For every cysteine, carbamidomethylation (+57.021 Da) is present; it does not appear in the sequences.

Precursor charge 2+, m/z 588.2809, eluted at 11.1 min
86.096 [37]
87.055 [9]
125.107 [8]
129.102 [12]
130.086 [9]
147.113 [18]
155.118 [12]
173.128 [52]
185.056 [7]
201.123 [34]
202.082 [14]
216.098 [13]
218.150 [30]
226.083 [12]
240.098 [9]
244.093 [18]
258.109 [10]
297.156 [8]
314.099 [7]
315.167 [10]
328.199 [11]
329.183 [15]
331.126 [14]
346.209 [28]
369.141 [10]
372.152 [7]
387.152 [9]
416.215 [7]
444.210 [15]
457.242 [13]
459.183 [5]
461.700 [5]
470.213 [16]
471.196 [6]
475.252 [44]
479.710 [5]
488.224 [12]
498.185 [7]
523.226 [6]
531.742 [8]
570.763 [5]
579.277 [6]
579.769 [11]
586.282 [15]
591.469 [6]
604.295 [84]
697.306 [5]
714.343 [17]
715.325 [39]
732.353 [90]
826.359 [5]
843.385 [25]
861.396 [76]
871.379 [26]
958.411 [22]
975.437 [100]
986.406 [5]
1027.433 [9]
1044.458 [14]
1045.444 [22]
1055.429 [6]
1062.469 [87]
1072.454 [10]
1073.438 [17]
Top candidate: LSNEQEEQAK
Certainty: almost certain, 99%
Chemical formula: C47H78N14O21
Monoisotopic mass: 1174.5466 Da
Error: +0.6 ppm
Intensity explained: 87%
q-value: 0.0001
Protein match: MAR-binding filament-like protein 1-1 (KIW84_074473, A0A9D4ZZZ5)
Taxon: Pisum sativum
Measured neutral mass: 1174.547 Da
Order not fixed by the main ion series: none
Labelled peaks:
86.096 [37] <immonium L/I>
87.055 [9] <immonium N>
125.107 [8] <none>
129.102 [12] <y1-H2O>
130.086 [9] <y1-NH3>
147.113 [18] <y1>
155.118 [12] <none>
173.128 [52] <a2>
185.056 [7] <none>
201.123 [34] <b2>
202.082 [14] <internal SN>
216.098 [13] <internal NE-CO>
218.150 [30] <y2>
226.083 [12] <internal NE-H2O>
240.098 [9] <internal EQ-H2O>
244.093 [18] <internal NE>
258.109 [10] <internal EQ>
297.156 [8] <b3-H2O>
314.099 [7] <none>
315.167 [10] <b3>
328.199 [11] <y3-H2O>
329.183 [15] <y3-NH3>
331.126 [14] <internal SNE>
346.209 [28] <y3>
369.141 [10] <internal EQE-H2O>
372.152 [7] <internal NEQ>
387.152 [9] <internal EQE>
416.215 [7] <a4>
444.210 [15] <b4>
457.242 [13] <y4-H2O>
459.183 [5] <internal SNEQ>
461.700 [5] <none>
470.213 [16] <none>
471.196 [6] <none>
475.252 [44] <y4>
479.710 [5] <y8-NH3++>
488.224 [12] <y8++>
498.185 [7] <none>
523.226 [6] <y9-NH3++>
531.742 [8] <y9++>
570.763 [5] <none>
579.277 [6] <parent-H2O++>
579.769 [11] <parent-NH3++>
586.282 [15] <y5-H2O>
591.469 [6] <none>
604.295 [84] <y5>
697.306 [5] <none>
714.343 [17] <y6-H2O>
715.325 [39] <y6-NH3>
732.353 [90] <y6>
826.359 [5] <none>
843.385 [25] <y7-H2O>
861.396 [76] <y7>
871.379 [26] <none>
958.411 [22] <b8>
975.437 [100] <y8>
986.406 [5] <none>
1027.433 [9] <none>
1044.458 [14] <y9-H2O>
1045.444 [22] <y9-NH3>
1055.429 [6] <none>
1062.469 [87] <y9>
1072.454 [10] <none>
1073.438 [17] <none>

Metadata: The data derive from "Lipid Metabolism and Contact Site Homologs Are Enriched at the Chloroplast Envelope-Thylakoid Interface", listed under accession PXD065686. The sample under study is from Lathyrus oleraceus. Conditions of this sample: material: chloroplast membrane fraction; extract: sucrose gradient membrane fraction, in-gel tryptic digest. The peptides come from proteins digested with trypsin. Mass spectrometer used: Orbitrap Eclipse.